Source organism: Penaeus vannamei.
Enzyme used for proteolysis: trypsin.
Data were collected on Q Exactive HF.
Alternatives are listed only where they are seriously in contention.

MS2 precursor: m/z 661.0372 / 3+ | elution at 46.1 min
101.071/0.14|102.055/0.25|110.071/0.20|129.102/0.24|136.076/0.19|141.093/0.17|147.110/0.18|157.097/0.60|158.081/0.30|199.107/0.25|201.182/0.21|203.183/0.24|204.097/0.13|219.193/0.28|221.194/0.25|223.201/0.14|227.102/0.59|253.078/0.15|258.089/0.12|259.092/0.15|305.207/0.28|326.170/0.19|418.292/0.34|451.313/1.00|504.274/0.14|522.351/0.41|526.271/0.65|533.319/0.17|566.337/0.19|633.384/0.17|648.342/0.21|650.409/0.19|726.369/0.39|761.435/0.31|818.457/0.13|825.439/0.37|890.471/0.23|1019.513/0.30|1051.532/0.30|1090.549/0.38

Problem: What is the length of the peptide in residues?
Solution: Length: 12 residues.

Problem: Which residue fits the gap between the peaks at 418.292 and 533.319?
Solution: Gap of 115.027 observed, consistent with residue mass 115.027 for asparagine (N) with deamidation.

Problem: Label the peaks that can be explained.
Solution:
y1 +K(+304.21): 451.313
y2 +A: 522.351
y3 +Q: 650.409
b1 +(+304.21)-L: 418.292
b2 +N(+0.98): 533.319
b3 +D: 648.342
b4 +L: 761.435
b5 +E: 890.471
b6 +E: 1019.513
b7 +A: 1090.549
y3-NH3: 633.384
imm Q: 101.071
imm E: 102.055

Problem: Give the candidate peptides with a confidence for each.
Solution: (+304.21)-LN(+0.98)DLEEALQQAK(+304.21)
Match confidence: 0.99

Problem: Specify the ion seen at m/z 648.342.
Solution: The peak at m/z 648.342 is b3: the first 3 residues (LND), charge 1+.